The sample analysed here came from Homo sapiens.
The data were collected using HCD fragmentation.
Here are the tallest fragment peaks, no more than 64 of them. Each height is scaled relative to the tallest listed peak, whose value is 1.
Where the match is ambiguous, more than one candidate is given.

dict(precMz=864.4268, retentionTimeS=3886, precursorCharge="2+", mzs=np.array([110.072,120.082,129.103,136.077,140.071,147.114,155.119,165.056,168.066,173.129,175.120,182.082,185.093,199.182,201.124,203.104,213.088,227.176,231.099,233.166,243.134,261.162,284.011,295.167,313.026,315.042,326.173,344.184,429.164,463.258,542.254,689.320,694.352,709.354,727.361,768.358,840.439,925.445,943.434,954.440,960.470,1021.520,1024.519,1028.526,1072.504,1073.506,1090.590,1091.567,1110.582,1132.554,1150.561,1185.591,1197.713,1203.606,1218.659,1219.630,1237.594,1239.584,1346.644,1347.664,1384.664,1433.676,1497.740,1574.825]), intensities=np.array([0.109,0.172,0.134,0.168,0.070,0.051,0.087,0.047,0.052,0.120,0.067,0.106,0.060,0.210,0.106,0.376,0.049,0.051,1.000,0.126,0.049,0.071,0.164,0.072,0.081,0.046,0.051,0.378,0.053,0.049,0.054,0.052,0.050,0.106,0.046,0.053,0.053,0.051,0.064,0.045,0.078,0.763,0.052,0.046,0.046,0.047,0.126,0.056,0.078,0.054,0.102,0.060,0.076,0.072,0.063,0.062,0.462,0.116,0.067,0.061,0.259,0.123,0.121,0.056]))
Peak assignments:
mz,ion
120.082,immonium F
136.077,immonium Y
173.129,internal-SL-CO
182.082,y1
201.124,internal-SL
203.104,a2
213.088,b2-H2O
231.099,b2
233.166,internal-LF-CO
243.134,internal-EL
261.162,internal-LF
295.167,y2
326.173,b3-H2O
344.184,b3
689.320,b6-H2O
768.358,y7
1021.520,y9
1132.554,y10-H2O
1150.561,y10
1237.594,y11
1346.644,b12
1384.664,y12
1433.676,b13
1497.740,y13
Rank 1: TELFSEPRPTGMSLY 99%
Elemental formula: C77H118N18O25S
Calculated mass: 1726.8236 Da
Share of listed intensity explained: 63%
Bond coverage: 9 of 14
Source protein: Coiled-coil domain-containing protein 117 (CCDC117, Q8IWD4)
Residues: 250-264
Protein's organism: Homo sapiens
Neutral mass: 1726.839 Da
Residues whose order the peaks leave open: T1-E2, P7-R8, P9-M12